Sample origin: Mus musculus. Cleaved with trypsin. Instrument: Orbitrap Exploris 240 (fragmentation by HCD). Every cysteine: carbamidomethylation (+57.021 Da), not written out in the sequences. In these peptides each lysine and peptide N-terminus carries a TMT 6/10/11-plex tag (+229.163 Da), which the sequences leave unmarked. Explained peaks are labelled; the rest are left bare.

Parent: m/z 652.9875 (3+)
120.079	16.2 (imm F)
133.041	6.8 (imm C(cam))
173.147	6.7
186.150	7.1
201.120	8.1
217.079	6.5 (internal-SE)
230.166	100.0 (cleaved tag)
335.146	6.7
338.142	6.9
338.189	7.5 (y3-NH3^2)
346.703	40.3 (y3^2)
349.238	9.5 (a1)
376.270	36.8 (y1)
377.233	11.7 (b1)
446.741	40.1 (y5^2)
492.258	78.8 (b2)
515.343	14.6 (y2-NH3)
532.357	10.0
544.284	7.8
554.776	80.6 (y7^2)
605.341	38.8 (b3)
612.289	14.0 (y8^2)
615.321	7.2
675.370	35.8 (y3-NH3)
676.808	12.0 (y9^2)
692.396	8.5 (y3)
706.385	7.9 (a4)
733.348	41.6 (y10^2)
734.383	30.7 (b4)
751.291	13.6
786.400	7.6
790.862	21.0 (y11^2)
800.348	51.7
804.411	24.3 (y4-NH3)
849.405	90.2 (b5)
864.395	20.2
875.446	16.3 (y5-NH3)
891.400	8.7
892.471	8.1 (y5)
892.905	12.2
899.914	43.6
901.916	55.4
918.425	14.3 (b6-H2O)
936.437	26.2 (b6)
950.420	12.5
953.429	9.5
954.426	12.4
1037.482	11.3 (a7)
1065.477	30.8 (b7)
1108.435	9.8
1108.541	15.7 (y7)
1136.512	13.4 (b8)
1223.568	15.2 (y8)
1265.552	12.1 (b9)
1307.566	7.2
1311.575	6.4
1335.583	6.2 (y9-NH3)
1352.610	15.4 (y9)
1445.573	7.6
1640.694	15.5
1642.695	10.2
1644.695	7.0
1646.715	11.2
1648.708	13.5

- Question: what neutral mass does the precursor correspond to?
  Neutral mass: 1955.941 Da; formula: (m/z − 1.00728) × 3.

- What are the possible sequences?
  - FDIEDSEAECRK, 99%

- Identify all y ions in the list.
  y1, y3, y5, y7, y8, y9, y10 and y11.

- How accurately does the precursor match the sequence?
  Against the calculated m/z of 652.9961, the error is -13.2 ppm.

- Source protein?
  Microtubule-actin cross-linking factor 1, isoforms 1/2/3/4 (Macf1, Q9QXZ0), residues 5138 to 5149.

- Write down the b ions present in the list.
  b1, b2, b3, b4, b5, b6, b7, b8 and b9.